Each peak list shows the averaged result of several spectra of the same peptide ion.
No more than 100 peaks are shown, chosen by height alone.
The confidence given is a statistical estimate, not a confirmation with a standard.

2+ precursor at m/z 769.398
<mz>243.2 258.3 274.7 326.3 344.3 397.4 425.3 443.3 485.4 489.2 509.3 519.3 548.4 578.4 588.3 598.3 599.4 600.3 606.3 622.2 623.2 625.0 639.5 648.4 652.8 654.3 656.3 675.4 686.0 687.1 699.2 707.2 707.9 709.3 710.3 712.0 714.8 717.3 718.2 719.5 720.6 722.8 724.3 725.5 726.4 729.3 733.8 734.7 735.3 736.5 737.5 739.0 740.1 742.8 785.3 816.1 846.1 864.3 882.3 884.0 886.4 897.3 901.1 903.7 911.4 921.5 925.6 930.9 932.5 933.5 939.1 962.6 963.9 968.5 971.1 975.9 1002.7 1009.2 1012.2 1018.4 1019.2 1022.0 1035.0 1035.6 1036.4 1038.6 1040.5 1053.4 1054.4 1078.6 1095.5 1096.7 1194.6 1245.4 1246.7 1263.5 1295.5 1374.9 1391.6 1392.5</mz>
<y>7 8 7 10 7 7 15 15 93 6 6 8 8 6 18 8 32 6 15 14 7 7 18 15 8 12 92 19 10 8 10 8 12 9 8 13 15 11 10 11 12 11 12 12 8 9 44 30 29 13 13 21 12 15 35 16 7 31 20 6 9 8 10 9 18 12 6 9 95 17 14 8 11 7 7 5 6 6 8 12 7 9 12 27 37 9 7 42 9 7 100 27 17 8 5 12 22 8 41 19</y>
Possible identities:
* LETVYFEGNPLQK: 0.99
Molecular formula: C71H108N16O22 | Monoisotopic mass: 1536.7824 Da | Intensity explained: 55% | Bond coverage: 10 of 12 | Protein: Protein phosphatase 1 regulatory subunit SDS22 (sds22, P22194) | Position in protein: 287-299
Peak annotations: y4 (485.4), y5 (599.4), y6 (656.3), y7 (785.3), y8 (932.5), y9 (1095.5), y9^2 (548.4), y10 (1194.6), y11 (1295.5), y11^2 (648.4), b2 (243.2), b3 (344.3), b4 (443.3), b5 (606.3), b7 (882.3), b9 (1053.4), b11 (1263.5), b12 (1391.6), y9-NH3 (1078.6), b4-H2O (425.3), b5-H2O (588.3), b6-H2O (735.3), b7-H2O (864.3), b8-H2O (921.5), b9-NH3 (1036.4), b11-H2O (1245.4), b11-NH3 (1246.7), a5 (578.4), y5 13C (600.3), y8 13C (933.5), b9 13C (1054.4), y9 13C (1096.7), b12 13C (1392.5)

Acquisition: Species of origin: Schizosaccharomyces pombe. MS/MS fragmentation: CID. Fragments were measured at unit resolution, so match them within 0.5 m/z.